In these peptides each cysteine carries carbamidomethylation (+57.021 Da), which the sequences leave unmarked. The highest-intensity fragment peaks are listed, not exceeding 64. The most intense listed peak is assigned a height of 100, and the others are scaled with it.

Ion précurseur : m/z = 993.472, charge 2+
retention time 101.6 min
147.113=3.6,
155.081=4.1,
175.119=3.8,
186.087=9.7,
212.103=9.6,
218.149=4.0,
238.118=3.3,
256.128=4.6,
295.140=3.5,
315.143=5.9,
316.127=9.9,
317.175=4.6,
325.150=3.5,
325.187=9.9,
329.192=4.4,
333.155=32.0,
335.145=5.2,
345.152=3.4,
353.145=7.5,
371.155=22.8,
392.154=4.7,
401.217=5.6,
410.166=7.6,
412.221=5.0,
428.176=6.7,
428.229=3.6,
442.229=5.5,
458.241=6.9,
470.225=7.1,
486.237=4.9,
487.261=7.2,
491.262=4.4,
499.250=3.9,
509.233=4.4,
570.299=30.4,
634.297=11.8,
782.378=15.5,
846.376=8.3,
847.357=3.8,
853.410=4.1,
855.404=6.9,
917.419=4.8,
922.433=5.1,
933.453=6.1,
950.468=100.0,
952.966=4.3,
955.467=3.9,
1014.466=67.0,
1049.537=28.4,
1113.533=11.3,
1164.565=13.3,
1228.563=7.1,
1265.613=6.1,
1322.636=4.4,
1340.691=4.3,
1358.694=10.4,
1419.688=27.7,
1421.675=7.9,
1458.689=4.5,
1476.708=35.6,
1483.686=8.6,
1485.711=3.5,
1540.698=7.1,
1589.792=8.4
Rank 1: QGFLGPGTDVPAPDM(ox)GTGPR, probability 99%
Mods: oxidation on M15; Calculated mass: 1984.9313 Da; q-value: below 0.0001; Observed mass: 1984.929 Da; Residues the ladder does not order: Q1-G2, P6-T8, P13-D14, G16-T17, G18-P19
Annotation: 175.12 (y1), 329.19 (y3), 487.26 (y5), 634.30 (y6), 846.38 (y8), 917.42 (y9), 1014.47 (y10), 1113.53 (y11), 1228.56 (y12), 1483.69 (y15), 1540.70 (y16), 186.09 (b2), 333.16 (b3), 570.30 (y6-CH4SO), 782.38 (y8-CH4SO), 853.41 (y9-CH4SO), 950.47 (y10-CH4SO), 1049.54 (y11-CH4SO), 1164.57 (y12-CH4SO), 1265.61 (y13-CH4SO), 1322.64 (y14-CH4SO), 1419.69 (y15-CH4SO), 1476.71 (y16-CH4SO), 1589.79 (y17-CH4SO), 315.14 (b3-H2O), 316.13 (b3-NH3), 428.23 (b4-H2O), 486.24 (b5-NH3), 855.40 (b9-H2O), 212.10 (int GPG), 238.12 (int PGT-H2O), 256.13 (int PGT), 325.19 (int LGPG), 371.16 (int PGTD), 470.23 (int PGTDV)

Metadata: Organism of origin: Schistosoma mansoni. The sample: material: male head; time: adult, 45 days after mouse infection; sex: male. The protease used was trypsin.